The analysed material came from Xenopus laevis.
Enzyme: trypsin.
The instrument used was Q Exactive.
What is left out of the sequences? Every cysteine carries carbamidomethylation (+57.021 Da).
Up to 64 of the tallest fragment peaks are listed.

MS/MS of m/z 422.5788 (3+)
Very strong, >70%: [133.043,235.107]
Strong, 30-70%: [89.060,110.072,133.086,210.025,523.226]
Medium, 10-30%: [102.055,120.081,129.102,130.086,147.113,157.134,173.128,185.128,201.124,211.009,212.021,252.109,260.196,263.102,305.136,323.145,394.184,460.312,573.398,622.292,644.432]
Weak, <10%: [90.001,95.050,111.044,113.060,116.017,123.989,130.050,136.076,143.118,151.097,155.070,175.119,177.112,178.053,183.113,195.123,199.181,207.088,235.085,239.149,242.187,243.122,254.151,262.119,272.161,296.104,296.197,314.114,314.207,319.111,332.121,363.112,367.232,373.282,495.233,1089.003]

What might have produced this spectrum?
HNAAEVALSLLK
Confidence: 0.99

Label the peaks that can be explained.
immonium E (102.055), immonium H (110.072), y1-18 (129.102), y1-17 (130.086), y1 (147.113), b2-17 (235.085), y2-18 (242.187), b2 (252.109), int(ALS-18) (254.151), y2 (260.196), b5(2+) (262.119), int(ALS) (272.161), b3-18 (305.136), y6-17(2+) (314.207), b3 (323.145), y3 (373.282), b4 (394.184), y4 (460.312), a5 (495.233), b5 (523.226), y5 (573.398), b6 (622.292), y6 (644.432)

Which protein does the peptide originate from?
RISC-loading complex subunit TARBP2 (tarbp2.L, A0A8J0U3U1), residues 94 to 105 (shared; other genes: 1).

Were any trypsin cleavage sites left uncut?
No.